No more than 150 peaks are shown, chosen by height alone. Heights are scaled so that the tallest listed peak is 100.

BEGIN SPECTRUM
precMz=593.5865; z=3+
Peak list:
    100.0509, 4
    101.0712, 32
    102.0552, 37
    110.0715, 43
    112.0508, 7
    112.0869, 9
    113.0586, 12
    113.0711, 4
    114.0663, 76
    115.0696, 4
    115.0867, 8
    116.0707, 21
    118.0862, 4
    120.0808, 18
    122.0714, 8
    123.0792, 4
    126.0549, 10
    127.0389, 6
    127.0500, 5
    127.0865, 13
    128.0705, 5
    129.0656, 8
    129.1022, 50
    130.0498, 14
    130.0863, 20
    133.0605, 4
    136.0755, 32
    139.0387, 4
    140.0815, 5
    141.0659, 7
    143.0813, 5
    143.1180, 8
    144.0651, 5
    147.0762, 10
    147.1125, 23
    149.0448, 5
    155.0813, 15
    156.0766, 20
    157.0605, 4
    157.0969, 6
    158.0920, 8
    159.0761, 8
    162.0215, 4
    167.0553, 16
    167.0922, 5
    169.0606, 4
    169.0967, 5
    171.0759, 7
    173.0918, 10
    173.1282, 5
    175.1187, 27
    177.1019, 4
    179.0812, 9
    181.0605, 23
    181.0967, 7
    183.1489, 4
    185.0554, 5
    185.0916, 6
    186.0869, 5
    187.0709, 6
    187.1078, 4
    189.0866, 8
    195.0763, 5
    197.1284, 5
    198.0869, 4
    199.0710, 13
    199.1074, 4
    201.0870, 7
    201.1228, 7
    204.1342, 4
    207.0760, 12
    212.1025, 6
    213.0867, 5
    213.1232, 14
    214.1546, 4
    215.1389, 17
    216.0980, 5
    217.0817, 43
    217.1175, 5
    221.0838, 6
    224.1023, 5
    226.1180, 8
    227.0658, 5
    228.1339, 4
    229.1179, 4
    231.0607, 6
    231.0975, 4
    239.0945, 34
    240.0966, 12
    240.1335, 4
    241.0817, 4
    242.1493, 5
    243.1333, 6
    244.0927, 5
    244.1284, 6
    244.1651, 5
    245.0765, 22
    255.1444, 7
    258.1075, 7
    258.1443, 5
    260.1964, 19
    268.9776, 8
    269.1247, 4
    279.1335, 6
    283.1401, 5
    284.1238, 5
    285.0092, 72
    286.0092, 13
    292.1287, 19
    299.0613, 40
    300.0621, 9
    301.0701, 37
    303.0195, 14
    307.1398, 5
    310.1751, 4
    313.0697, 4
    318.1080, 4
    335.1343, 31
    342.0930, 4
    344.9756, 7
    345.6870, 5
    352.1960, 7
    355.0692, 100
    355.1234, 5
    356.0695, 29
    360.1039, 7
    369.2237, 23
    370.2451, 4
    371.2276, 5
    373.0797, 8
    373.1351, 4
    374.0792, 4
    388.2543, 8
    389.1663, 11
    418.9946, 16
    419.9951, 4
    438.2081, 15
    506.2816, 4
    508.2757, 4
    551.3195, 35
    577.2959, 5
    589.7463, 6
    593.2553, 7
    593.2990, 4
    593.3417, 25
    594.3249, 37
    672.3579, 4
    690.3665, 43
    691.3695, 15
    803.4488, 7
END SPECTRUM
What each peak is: 101.07: imm Q, 102.06: imm E, 110.07: imm H, 112.09: imm R-NH3, 158.09: y1-NH3, 175.12: y1, 217.08: a2, 227.07: b2-H2O, 245.08: b2, 255.14: y2-NH3, 342.09: b3-H2O, 345.69: y6(2+), 352.20: y3-NH3, 360.10: b3, 369.22: y3, 506.28: y4, 672.36: y6-H2O, 690.37: y6, 691.37: y6 isotope, 803.45: y7
Putative peptide: DEDDEDEQIPSHPPR (confidence 0.80)

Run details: The sample was digested using trypsin.